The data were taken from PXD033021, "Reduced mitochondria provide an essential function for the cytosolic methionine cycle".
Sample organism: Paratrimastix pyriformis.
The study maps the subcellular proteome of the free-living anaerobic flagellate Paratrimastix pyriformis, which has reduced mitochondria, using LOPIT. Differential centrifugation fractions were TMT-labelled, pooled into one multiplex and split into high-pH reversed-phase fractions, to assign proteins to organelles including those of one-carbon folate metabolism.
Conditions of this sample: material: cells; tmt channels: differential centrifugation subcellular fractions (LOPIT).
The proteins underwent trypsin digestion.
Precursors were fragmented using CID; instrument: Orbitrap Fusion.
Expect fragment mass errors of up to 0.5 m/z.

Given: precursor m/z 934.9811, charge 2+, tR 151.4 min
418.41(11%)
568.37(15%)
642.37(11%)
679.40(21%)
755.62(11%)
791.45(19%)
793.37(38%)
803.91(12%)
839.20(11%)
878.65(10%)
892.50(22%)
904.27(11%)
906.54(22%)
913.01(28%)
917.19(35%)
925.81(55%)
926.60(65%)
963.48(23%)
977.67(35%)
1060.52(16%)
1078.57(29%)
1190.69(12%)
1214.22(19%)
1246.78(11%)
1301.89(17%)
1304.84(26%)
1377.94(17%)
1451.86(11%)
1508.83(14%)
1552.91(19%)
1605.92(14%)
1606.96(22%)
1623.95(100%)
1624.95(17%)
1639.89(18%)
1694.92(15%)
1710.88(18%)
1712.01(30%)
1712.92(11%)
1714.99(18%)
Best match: [+229.1629]-STFNNLATWLMDAR, 99%
Elemental formula: C80[13C]4H130N21[15N]O24S | Precursor error: +1.2 ppm | Intensity explained: 64% | Backbone bonds with an ion: 12 of 13 | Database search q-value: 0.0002 | Precursor neutral mass: 1867.948 Da
Matched peaks:
* 791.45 = y6
* 892.50 = y7
* 963.48 = y8
* 1190.69 = y10
* 1304.84 = y11
* 1451.86 = y12
* 1552.91 = y13
* 418.41 = b2
* 679.40 = b4
* 793.37 = b5
* 906.54 = b6
* 977.67 = b7
* 1078.57 = b8
* 1377.94 = b10
* 1508.83 = b11
* 1623.95 = b12
* 1694.92 = b13
* 1060.52 = b8-H2O
* 1246.78 = b9-H2O
* 1605.92 = b12-H2O
* 1606.96 = b12-NH3
* 878.65 = a6
* 925.81 = prec-H2O++
* 1624.95 = b12 iso1